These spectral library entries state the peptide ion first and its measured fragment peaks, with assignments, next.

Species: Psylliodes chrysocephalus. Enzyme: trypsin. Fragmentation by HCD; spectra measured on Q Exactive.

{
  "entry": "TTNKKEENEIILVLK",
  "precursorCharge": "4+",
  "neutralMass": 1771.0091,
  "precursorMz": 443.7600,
  "ms2": [[129.102, 185, "y1-H2O"], [130.086, 157, "y1-NH3"], [136.076, 68], [147.113, 268, "y1"], [157.097, 25], [157.134, 41], [175.107, 119, "a2"], [183.112, 81], [185.165, 107], [199.180, 78], [201.123, 165], [203.103, 112, "b2"], [213.160, 140], [218.150, 65], [219.149, 741], [226.082, 17], [227.176, 120], [229.118, 246], [242.186, 37, "y2-H2O"], [247.144, 204], [260.197, 312, "y2"], [261.155, 109], [283.140, 81], [321.202, 955], [321.247, 23], [326.243, 85, "int. ILV"], [359.265, 193, "y3"], [368.227, 24], [374.240, 67], [383.191, 39], [387.205, 19], [387.535, 19], [396.225, 140], [398.213, 19], [401.201, 19], [464.724, 22, "b8-NH3^2+"], [472.349, 311, "y4"], [473.235, 45, "b8^2+"], [487.241, 22], [487.324, 64], [493.248, 18], [495.292, 100], [502.725, 18], [514.291, 20], [520.246, 23], [523.757, 82], [528.751, 88, "b9-H2O^2+"], [537.758, 285, "b9^2+"], [544.346, 57], [571.791, 40], [580.299, 116], [585.290, 18, "b10-H2O^2+"], [585.434, 212, "y5"], [585.788, 59, "b10-NH3^2+"], [588.376, 93], [594.298, 169, "b10^2+"], [641.398, 999], [641.488, 19], [659.409, 314], [702.372, 20, "b6"], [756.421, 20], [774.438, 315], [872.409, 65], [985.499, 39]]
}
Conf.: 99%